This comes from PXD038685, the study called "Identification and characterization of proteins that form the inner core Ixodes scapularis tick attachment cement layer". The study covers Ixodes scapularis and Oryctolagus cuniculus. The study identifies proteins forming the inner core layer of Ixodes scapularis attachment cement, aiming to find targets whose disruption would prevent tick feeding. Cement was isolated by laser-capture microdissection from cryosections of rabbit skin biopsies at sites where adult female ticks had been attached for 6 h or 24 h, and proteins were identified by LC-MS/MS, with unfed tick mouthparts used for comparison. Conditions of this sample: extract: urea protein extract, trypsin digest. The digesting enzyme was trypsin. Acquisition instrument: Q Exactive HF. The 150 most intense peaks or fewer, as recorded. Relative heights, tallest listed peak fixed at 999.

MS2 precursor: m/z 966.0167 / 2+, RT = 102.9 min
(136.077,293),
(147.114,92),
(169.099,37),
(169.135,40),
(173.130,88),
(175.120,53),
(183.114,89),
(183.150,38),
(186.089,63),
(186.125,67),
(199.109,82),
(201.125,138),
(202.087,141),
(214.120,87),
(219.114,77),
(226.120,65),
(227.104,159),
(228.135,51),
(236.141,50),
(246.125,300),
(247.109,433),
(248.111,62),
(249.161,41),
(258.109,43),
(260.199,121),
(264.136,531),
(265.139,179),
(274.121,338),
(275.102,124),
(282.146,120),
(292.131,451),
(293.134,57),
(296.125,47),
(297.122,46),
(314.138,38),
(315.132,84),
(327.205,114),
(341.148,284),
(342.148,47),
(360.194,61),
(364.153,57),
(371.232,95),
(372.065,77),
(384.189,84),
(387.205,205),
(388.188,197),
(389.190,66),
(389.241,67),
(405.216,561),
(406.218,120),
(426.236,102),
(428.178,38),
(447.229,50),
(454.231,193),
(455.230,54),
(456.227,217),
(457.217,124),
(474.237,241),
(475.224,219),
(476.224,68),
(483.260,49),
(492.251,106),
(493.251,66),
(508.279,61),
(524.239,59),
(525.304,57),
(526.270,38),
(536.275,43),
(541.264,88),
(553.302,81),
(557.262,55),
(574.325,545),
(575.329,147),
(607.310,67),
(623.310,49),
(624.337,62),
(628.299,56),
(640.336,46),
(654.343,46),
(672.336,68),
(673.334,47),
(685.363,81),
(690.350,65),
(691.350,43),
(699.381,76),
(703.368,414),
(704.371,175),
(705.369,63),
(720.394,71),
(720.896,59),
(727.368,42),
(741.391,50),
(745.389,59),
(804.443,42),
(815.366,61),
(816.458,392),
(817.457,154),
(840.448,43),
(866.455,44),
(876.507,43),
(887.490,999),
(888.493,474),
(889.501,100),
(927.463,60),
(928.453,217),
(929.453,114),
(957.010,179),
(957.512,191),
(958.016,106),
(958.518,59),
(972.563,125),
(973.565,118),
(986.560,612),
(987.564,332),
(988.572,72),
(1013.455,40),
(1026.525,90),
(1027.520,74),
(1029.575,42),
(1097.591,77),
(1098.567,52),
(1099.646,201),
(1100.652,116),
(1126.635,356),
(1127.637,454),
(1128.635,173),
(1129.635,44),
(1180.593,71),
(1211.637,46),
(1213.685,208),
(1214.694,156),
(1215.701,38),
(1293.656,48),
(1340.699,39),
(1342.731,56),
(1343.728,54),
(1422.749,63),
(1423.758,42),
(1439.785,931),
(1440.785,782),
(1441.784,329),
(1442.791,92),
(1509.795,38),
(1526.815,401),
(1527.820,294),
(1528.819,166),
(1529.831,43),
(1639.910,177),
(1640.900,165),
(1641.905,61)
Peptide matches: {"QYLSPENLVALEGQELK": "secure"}
Modifications: none | Molecular formula: C86H139N21O29 | Calculated monoisotopic mass: 1930.0048 Da | Mass error: +7.3 ppm | Bond coverage: 14 of 16 | Precursor neutral mass: 1930.019 Da | Residues the ladder does not order: Q1-Y2, G13-Q14
Interpreted peaks:
m/z 887.49: y8
m/z 1439.79: y13
m/z 1440.79: y13 iso1
m/z 986.56: y9
m/z 405.22: b3
m/z 574.33: y5
m/z 264.14: a2
m/z 888.49: y8 iso1
m/z 292.13: b2
m/z 703.37: y6
m/z 1526.82: y14
m/z 816.46: y7
m/z 274.12: b2-H2O
m/z 987.56: y9 iso1
m/z 1441.78: y13 iso2
m/z 1527.82: y14 iso1
m/z 136.08: imm. Y
m/z 341.15: internal PEN
m/z 474.24: b4-H2O
m/z 475.22: b4-NH3
m/z 928.45: b8-NH3
m/z 1213.69: y11
m/z 387.21: b3-H2O
m/z 1099.65: y10
m/z 388.19: b3-NH3
m/z 454.23: internal PENL
m/z 957.51: precursor-H2O^2+ iso1
m/z 957.01: precursor-H2O^2+
m/z 265.14: a2 iso1
m/z 1639.91: y15
m/z 704.37: y6 iso1
m/z 1528.82: y14 iso2
m/z 1640.90: y15 iso1
m/z 227.10: internal PE
m/z 1214.69: y11 iso1
m/z 817.46: y7 iso1
m/z 575.33: y5 iso1
m/z 201.13: internal LS
m/z 275.10: b2-NH3
m/z 260.20: y2
m/z 406.22: b3 iso1
m/z 1100.65: y10 iso1
m/z 327.21: internal NLV
m/z 929.45: b8-NH3 iso1
m/z 492.25: b4
m/z 958.02: precursor-H2O^2+ iso2
m/z 889.50: y8 iso2
m/z 371.23: y3-H2O
m/z 147.11: y1
m/z 1442.79: y13 iso3
m/z 1026.53: b9-H2O
m/z 183.11: internal LS-H2O
m/z 173.13: internal LS-CO
m/z 315.13: internal EGQ
m/z 199.11: internal PE-CO
m/z 553.30: internal PENLV
m/z 685.36: y6-H2O
m/z 1027.52: b9-H2O iso1
m/z 988.57: y9 iso2
m/z 720.39: y13^2+
m/z 476.22: b4-NH3 iso1
m/z 389.24: y3
m/z 493.25: b4 iso1
m/z 389.19: b3-NH3 iso1
m/z 186.09: internal GQ
m/z 1422.75: y13-NH3
m/z 705.37: y6 iso2
m/z 624.34: internal PENLVA
m/z 815.37: b7-NH3
m/z 1641.91: y15 iso2
m/z 927.46: b8-H2O
m/z 958.52: precursor-H2O^2+ iso3
m/z 720.90: y13^2+ iso1
m/z 293.13: b2 iso1
m/z 1342.73: y12
m/z 1343.73: y12 iso1
m/z 455.23: internal PENL iso1
m/z 228.14: internal NL
m/z 342.15: internal PEN iso1
m/z 296.13: internal SPE-H2O
m/z 1211.64: b11-NH3
m/z 297.12: internal EGQ-H2O
m/z 1529.83: y14 iso3
m/z 258.11: internal QE
m/z 1423.76: y13-NH3 iso1
m/z 314.14: internal SPE
m/z 428.18: internal SPEN
m/z 1215.70: y11 iso2
m/z 1509.80: y14-NH3